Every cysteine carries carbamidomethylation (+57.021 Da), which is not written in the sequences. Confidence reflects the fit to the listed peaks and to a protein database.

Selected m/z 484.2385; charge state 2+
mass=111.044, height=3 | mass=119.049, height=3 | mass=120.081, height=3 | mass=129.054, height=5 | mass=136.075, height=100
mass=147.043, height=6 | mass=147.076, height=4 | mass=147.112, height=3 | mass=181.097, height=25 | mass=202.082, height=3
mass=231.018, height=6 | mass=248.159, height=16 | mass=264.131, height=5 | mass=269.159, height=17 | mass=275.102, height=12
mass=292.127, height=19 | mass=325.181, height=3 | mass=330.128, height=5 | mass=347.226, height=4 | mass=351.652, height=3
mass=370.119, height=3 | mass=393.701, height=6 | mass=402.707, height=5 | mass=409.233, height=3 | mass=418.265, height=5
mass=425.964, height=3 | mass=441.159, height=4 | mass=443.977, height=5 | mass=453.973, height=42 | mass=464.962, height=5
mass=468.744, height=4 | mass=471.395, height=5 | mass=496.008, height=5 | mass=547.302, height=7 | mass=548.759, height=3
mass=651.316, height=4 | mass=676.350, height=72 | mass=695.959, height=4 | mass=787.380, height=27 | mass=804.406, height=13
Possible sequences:
1. YQEEAVTK [very high]
Modifications: none | Elemental formula: C42H66N10O16 | Explained intensity: 63% | Bonds covered: 7 of 7 | Observed mass: 966.462 Da | Order not shown by the fragments: none
Ion assignments:
  136.08 imm Y
  147.11 y1
  248.16 y2
  264.13 a2
  275.10 b2-NH3
  292.13 b2
  330.13 internal-EEA
  347.23 y3
  393.70 y7-H2O 2+
  402.71 y7 2+
  418.27 y4
  547.30 y5
  676.35 y6
  787.38 y7-NH3
  804.41 y7

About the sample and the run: The biological material was derived from Homo sapiens. MS/MS fragmentation: HCD.